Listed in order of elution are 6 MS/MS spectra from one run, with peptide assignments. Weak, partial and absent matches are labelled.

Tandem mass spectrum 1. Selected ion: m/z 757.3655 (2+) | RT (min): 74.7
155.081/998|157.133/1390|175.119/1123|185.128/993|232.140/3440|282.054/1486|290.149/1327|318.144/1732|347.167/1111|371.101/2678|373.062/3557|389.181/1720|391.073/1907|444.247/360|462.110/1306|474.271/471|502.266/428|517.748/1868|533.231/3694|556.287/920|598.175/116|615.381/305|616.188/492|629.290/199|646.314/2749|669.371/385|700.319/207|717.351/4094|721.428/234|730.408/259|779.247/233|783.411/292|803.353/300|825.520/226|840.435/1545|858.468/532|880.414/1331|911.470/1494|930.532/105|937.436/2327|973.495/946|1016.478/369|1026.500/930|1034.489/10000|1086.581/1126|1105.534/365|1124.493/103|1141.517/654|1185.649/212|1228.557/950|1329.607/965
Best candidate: AITSDDAGNIYAFR 99%
Elemental formula: C66H100N18O23
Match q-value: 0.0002
Protein's organism: Salmo salar
Assigned peaks: a2 157.133 | y1 175.119 | b2 185.128 | y4 556.287 | y5 669.371 | y6 783.411 | y7 840.435 | y8 911.470 | y9 1026.500 | y10-17 1124.493 | y10 1141.517 | y11 1228.557 | y12 1329.607

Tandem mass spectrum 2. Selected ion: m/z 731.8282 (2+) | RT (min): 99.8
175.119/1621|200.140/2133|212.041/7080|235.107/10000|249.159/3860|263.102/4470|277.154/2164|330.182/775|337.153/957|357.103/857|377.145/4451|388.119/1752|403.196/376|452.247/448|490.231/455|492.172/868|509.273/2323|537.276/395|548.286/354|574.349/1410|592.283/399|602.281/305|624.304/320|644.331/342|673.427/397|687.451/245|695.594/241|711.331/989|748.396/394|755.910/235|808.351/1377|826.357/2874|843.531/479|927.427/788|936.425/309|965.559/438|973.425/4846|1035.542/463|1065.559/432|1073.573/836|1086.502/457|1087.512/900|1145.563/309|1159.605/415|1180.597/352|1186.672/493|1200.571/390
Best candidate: DFNLFS[Formyl]SDGYAAK 85% / another sequence or form 15%
Elemental formula: C66H91N15O23
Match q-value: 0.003
Assigned peaks: y2-18 200.140 | a2 235.107 | b2 263.102 | b3 377.145 | y4 452.247 | b4 490.231 | y5 509.273 | y6 624.304 | y7 711.331 | y8-18 808.351 | y8 826.357 | y9 973.425 | y10 1086.502 | y11 1200.571

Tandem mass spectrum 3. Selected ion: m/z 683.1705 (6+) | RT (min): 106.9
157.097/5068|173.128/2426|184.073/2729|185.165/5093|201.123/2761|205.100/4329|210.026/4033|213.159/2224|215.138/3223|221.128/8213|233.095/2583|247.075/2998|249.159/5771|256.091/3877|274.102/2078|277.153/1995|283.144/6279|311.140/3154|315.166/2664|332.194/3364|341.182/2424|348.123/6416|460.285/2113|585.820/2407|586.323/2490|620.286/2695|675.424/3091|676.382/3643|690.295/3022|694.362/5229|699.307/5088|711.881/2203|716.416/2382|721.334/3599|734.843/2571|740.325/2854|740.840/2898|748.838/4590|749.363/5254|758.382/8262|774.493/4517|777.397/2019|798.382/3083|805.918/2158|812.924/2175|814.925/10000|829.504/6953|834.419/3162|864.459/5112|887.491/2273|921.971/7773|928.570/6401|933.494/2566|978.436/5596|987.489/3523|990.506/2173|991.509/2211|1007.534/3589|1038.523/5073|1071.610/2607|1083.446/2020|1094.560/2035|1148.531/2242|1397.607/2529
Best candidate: LSNVNQMEHGETGVVFYLTMDVLETDC[Carbamidomethyl]HVVSKKNAK picked at isotope +1 90%
Elemental formula: C176H282N48O58S3
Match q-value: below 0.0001
Protein's organism: Salmo salar
Assigned peaks: a2 173.128 | b2 201.123 | b3 315.166 | y3 332.194 | internal TMD 348.123 | y4 460.285 | y10^2 585.820 | y10^2 M+1 586.323 | y6 675.424 | b13-18^2 690.295 | b13^2 699.307 | b14-17^2 740.325 | b14^2 748.838 | y13^2 758.382 | y7 774.493 | b15^2 798.382 | y14-18^2 805.918 | y14^2 814.925 | y15^2 864.459 | y16^2 921.971 | y17^2 987.489 | y19^2 1094.560 | b13 1397.607

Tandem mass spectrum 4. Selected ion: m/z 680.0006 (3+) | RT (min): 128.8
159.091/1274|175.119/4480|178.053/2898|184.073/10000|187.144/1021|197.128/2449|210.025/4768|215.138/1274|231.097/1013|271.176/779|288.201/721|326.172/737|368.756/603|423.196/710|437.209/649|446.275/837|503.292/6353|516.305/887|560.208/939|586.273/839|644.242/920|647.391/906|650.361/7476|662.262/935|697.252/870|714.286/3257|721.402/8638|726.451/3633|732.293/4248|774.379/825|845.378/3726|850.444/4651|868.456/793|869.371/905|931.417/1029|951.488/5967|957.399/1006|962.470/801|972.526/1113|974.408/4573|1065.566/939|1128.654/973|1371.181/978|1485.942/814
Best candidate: [Carbamyl]-HTYDTALEITEAFGSAIR 80% / another sequence or form 20%
Assigned peaks: y1 175.119 | internal IT-28 187.144 | internal IT-18 197.128 | internal IT 215.138 | internal TE 231.097 | y2-17 271.176 | y2 288.201 | b7^2 423.196 | y4 446.275 | y5 503.292 | b4 560.208 | y6 650.361 | b6-18 714.286 | y7 721.402 | b6 732.293 | b7 845.378 | y8 850.444 | y9 951.488 | b8 974.408

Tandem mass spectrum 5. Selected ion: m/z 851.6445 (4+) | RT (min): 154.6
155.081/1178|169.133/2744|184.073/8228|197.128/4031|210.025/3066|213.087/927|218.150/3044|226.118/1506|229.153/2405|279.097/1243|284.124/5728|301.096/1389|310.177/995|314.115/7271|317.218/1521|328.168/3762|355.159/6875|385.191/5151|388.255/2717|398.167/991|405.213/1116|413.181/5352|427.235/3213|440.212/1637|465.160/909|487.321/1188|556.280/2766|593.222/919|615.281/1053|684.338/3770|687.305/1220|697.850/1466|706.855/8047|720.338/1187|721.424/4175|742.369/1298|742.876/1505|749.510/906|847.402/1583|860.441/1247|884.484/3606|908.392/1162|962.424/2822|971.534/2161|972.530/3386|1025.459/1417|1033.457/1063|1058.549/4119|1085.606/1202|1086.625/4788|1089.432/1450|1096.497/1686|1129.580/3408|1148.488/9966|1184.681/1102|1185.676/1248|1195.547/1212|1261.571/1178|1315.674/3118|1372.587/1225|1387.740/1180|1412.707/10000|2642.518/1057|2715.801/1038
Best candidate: C[Pyro-carbamidomethyl]GLVPVMVEQYDADLC[Carbamidomethyl]SAPGEASSYYAVAVAK 40% / another sequence or form 60%
Assigned peaks: y2 218.150 | internal APG 226.118 | internal PGE 284.124 | b3 314.115 | y3 317.218 | internal PVM 328.168 | internal APGE 355.159 | a4 385.191 | y4 388.255 | internal YYA 398.167 | internal YAVA 405.213 | b4 413.181 | internal VPVM 427.235 | internal YDAD 465.160 | y5 487.321 | internal PVMVE 556.280 | internal PVMVEQ 684.338 | y14-18^2 697.850 | y14^2 706.855 | y7 721.424 | y15^2 742.369 | y15^2 M+1 742.876 | parent-17^4 847.402 | y8 884.484 | y9 971.534 | y10 1058.549 | b10 1096.497 | y11 1129.580 | y13 1315.674 | y14 1412.707

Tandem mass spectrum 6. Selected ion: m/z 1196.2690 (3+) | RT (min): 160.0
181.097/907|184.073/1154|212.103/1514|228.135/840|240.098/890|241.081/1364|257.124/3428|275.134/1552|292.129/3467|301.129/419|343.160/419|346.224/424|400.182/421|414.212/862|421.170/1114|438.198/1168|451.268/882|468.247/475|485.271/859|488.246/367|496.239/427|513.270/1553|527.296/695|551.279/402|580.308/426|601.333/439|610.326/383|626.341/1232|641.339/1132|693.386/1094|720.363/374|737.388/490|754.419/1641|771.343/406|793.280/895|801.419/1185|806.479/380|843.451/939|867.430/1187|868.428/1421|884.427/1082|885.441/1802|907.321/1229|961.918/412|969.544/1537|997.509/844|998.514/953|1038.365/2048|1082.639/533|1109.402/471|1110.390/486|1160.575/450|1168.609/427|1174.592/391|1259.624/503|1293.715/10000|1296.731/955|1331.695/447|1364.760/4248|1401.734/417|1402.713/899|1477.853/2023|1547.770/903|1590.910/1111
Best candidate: EKATNVLSDTTVAAMTYAGILQDQVYHILYQQ picked at isotope +2 90%
Elemental formula: C159H250N40O52S
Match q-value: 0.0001
Protein's organism: Salmo salar
Assigned peaks: y2-18 257.124 | y2 275.134 | y3-17 421.170 | y3 438.198 | y4 551.279 | y6 801.419 | b8 843.451 | b11 1160.575 | y9-17 1174.592 | b12 1259.624 | b14 1401.734 | y12 1547.770

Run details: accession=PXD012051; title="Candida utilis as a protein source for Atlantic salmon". In terms of species, the sample is from Salmo salar. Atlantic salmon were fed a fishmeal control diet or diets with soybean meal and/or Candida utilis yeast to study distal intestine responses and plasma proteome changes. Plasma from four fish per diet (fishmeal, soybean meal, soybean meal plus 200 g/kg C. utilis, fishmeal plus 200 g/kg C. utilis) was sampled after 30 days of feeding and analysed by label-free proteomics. Proteins were subjected to digestion with trypsin. Mass spectrometer: Q Exactive.